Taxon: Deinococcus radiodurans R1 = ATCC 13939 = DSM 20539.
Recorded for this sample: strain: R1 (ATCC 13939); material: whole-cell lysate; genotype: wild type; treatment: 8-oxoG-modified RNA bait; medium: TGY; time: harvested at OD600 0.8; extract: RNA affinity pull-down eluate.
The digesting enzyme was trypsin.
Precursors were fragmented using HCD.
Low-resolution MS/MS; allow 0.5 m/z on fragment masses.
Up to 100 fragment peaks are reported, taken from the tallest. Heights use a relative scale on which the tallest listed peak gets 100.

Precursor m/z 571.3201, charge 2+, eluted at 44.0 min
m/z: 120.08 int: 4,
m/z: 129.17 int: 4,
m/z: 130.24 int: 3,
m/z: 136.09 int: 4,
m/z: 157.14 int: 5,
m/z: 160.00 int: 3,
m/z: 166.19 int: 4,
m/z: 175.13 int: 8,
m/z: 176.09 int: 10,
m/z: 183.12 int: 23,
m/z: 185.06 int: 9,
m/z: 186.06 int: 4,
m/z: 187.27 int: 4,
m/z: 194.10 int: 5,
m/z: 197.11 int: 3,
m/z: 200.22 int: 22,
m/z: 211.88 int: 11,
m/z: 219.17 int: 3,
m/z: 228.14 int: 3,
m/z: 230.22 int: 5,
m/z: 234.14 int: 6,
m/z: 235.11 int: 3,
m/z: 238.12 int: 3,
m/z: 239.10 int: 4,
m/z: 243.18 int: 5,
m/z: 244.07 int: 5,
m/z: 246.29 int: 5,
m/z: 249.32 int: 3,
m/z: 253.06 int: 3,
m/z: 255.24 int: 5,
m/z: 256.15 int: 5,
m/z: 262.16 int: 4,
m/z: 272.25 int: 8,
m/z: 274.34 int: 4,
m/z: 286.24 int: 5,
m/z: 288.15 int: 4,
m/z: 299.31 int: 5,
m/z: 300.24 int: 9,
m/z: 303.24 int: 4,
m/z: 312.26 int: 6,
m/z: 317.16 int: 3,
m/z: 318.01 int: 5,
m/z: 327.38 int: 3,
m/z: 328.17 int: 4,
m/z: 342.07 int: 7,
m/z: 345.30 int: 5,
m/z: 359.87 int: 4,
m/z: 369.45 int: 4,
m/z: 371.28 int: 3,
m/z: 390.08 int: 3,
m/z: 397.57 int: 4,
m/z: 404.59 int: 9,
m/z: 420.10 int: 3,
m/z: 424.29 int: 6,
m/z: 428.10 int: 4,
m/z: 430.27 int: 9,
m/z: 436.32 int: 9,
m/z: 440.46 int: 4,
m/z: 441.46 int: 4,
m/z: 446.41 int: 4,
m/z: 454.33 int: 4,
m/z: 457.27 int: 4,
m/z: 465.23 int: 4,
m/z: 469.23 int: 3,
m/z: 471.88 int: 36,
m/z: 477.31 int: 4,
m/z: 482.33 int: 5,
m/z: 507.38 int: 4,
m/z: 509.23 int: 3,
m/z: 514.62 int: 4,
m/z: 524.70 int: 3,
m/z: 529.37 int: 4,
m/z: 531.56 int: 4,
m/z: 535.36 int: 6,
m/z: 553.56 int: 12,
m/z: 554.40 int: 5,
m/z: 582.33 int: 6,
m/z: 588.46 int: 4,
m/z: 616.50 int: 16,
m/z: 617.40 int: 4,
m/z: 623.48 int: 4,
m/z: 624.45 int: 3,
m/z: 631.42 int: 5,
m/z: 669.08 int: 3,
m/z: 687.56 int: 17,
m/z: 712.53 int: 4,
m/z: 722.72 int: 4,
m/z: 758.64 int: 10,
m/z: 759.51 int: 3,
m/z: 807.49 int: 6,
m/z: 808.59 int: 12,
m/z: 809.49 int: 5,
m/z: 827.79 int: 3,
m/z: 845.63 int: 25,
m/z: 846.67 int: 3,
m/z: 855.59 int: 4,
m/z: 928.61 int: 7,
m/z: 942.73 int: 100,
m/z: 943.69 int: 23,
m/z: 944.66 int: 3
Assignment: AQPSAASVIAAR
Chance of being right: 99%
Calculated mass: 1140.6251 Da | Organism: Deinococcus radiodurans
Peak labels:
175.13: y1
183.12: b2-NH3
200.22: b2
246.29: y2
300.24: y3-NH3
430.27: y4
471.88: y10(2+)
529.37: y5
616.50: y6
617.40: y6 iso1
687.56: y7
712.53: b8
758.64: y8
759.51: y8 iso1
808.59: b9-NH3
809.49: b9-NH3 iso1
845.63: y9
846.67: y9 iso1
942.73: y10
943.69: y10 iso1